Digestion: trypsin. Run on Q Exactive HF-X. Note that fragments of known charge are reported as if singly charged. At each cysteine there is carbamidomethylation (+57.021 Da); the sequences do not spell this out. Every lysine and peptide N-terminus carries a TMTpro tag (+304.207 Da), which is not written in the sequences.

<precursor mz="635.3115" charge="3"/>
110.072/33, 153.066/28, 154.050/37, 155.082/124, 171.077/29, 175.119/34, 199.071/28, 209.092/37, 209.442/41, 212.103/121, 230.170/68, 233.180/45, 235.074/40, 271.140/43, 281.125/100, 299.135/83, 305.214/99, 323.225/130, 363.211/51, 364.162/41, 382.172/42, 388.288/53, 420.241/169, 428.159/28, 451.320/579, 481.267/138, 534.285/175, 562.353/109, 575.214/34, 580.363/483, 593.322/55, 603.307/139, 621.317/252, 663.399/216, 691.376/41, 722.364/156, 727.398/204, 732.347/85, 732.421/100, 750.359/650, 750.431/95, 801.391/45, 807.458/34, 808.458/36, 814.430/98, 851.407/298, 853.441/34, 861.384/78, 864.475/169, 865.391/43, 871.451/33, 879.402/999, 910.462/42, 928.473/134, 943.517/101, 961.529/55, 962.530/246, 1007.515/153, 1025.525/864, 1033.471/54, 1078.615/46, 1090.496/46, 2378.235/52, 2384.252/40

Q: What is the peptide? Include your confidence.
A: DNSEEPGGSM[Oxidation]EK
Certainty: firm

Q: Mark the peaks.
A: 879.40 [b5], 1025.53 [y7], 750.36 [b4], 451.32 [y1], 580.36 [y2], 851.41 [a5], 621.32 [b3], 663.40 [y3-CH4SO], 727.40 [y3], 534.29 [b2], 864.48 [y6-CH4SO], 420.24 [b1], 722.36 [a4], 1007.52 [y7-H2O], 603.31 [b3-H2O], 928.47 [y6], 155.08 [PG internal], 212.10 [PGG internal], 562.35 [y2-H2O], 305.21 [whole tag], 814.43 [y4], 750.43 [y4-CH4SO], 732.35 [b4-H2O], 299.14 [PGGS internal], 861.38 [b5-H2O], 961.53 [y7-CH4SO], 593.32 [a3], 1033.47 [b7], 1090.50 [b8], 910.46 [y6-H2O], 235.07 [SM[Oxidation] internal], 807.46 [y5-CH4SO], 575.21 [PGGSM[Oxidation]E internal], 853.44 [y5-H2O], 871.45 [y5]

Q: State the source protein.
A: Protein CDV3 homolog isoform X1 (CDV3, A0A9F2KV84), residues 118 to 129.

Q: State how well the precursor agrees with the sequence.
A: The theoretical m/z is 635.3115, which gives an error of 0.0 ppm.

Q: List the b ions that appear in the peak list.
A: b1, b2, b3, b4, b5, b7 and b8.

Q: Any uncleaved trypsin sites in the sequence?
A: There are none.